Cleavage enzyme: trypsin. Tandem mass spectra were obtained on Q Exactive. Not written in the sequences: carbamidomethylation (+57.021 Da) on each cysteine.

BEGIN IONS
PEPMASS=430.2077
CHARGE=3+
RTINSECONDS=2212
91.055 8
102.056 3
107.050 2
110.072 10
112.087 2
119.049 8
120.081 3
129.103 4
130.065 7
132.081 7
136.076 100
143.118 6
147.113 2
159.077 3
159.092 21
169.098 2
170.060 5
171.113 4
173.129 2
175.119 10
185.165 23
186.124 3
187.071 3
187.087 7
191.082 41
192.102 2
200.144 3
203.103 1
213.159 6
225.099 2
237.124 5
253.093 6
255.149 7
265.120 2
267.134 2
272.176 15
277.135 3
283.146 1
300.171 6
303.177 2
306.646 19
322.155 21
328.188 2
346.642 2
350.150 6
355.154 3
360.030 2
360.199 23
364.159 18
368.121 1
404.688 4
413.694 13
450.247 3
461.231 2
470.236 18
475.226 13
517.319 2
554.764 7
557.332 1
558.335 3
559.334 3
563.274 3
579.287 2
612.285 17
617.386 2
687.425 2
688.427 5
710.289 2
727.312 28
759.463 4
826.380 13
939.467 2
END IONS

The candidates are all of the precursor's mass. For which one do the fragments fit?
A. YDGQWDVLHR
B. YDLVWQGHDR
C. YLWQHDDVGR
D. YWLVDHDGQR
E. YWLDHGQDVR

YWLVDHDGQR, choice D. Per candidate, the matched b and y ions number 2 for A, 4 for B, 4 for C, 14 for D and 7 for E.

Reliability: very high
Peak labels:
110.072  H immonium
112.087  R-NH3 immonium
136.076  Y immonium
159.092  W immonium
175.119  y1
185.165  internal-LV-CO
213.159  internal-LV
225.099  internal-DH-CO
253.093  internal-DH
272.176  internal-WL-CO
300.171  internal-WL
303.177  y2
306.646  y5²⁺
322.155  a2
328.188  internal-LVD
350.150  b2
355.154  y6-H2O²⁺
360.199  y3
364.159  y6²⁺
368.121  internal-DHD
404.688  y7-H2O²⁺
413.694  y7²⁺
461.231  y8-H2O²⁺
470.236  y8²⁺
475.226  y4
554.764  y9-NH3²⁺
563.274  y9²⁺
612.285  y5
710.289  y6-NH3
727.312  y6
826.380  y7
939.467  y8